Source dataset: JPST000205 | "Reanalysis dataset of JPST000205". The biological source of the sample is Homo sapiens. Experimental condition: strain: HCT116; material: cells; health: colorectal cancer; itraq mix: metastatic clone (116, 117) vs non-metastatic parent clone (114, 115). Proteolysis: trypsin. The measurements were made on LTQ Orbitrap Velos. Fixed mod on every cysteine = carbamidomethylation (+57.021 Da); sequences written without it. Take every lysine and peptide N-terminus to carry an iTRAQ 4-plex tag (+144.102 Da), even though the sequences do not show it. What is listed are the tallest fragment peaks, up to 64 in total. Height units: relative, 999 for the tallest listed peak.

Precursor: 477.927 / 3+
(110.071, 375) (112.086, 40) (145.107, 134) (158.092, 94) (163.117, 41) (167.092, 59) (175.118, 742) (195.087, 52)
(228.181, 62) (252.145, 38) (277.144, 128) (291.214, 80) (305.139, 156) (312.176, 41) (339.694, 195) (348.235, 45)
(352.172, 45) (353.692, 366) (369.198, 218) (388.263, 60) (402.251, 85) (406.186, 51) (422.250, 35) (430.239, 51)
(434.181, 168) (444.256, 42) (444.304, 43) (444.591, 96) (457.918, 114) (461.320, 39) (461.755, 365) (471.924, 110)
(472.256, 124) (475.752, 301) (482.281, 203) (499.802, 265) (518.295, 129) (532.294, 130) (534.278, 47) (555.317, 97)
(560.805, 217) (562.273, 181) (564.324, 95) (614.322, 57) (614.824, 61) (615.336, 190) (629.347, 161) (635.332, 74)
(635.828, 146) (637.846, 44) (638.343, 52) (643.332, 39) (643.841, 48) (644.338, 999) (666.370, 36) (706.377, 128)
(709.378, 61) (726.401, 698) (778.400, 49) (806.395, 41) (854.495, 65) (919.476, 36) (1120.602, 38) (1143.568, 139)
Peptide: CEKPFLGHR (confidence 0.99)
Mods: only the fixed ones
Chemical formula: C58[13C]6H102N18[15N]2O15S
Intensity explained: 59%
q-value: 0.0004
Matched peaks:
mz,ion
110.071,immonium H
112.086,immonium R-NH3
145.107,cleaved tag
158.092,y1-NH3
167.092,GH-CO internal
175.118,y1
195.087,GH internal
277.144,a1
305.139,b1
312.176,y2
352.172,y3-NH3
353.692,b3(2+)
369.198,y3
402.251,EK internal
406.186,a2
434.181,b2
471.924,precursor-H2O(3+)
472.256,precursor-NH3(3+)
475.752,b5(2+)
482.281,y4
499.802,y7(2+)
532.294,b6(2+)
555.317,y8-H2O(2+)
560.805,b7(2+)
564.324,y8(2+)
629.347,y5
706.377,b3
709.378,y6-NH3
726.401,y6
1120.602,b7